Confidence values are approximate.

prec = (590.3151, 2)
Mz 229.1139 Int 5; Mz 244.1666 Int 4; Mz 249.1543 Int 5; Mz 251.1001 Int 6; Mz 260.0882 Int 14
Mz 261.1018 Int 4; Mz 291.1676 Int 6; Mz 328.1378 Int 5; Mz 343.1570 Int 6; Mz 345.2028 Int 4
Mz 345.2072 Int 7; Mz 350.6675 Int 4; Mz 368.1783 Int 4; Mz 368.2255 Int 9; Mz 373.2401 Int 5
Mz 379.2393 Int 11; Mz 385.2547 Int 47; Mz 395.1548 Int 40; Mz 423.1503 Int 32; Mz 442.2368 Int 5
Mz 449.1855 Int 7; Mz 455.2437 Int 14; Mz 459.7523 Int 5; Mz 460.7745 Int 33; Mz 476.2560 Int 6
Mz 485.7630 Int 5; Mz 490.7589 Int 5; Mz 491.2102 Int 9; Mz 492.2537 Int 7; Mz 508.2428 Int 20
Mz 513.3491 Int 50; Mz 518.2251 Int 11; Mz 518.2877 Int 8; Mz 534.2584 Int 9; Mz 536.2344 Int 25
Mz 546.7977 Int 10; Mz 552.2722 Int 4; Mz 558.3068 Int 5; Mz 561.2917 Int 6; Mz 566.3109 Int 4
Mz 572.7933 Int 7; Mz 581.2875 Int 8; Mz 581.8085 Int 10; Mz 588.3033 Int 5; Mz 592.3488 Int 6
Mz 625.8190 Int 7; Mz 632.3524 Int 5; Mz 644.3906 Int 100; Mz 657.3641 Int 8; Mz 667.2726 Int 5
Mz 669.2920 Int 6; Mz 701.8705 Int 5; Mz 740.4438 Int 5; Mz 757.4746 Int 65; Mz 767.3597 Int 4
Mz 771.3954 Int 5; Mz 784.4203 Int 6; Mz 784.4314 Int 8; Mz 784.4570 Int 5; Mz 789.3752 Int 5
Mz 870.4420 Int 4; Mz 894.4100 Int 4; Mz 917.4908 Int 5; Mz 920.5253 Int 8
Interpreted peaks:
mz,ion
644.3906,y5
757.4746,y6
513.3491,y4
385.2547,y3
395.1548,a4
460.7745,y7 2+
423.1503,b4
536.2344,b5
508.2428,a5
260.0882,b3
518.2251,b5-H2O
379.2393,y6 2+
546.7977,y9 2+
581.8085,precursor-NH3 2+
368.2255,y3-NH3
518.2877,y8 2+
920.5253,y7
667.2726,b6
740.4438,y6-NH3
Possible identities:
#1 SGDYIMKPIR	0.99
Modifications: none | Calculated mass: 1178.6118 Da | Intensity explained: 66% | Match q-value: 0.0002 | Residues the ladder does not order: P8-R10

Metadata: Biological source: Phocaeicola dorei CL02T00C15. Sample details: strain: CL02T00C15; medium: SAB+ broth. Protein digestion was performed with trypsin. The instrument used was timsTOF Pro.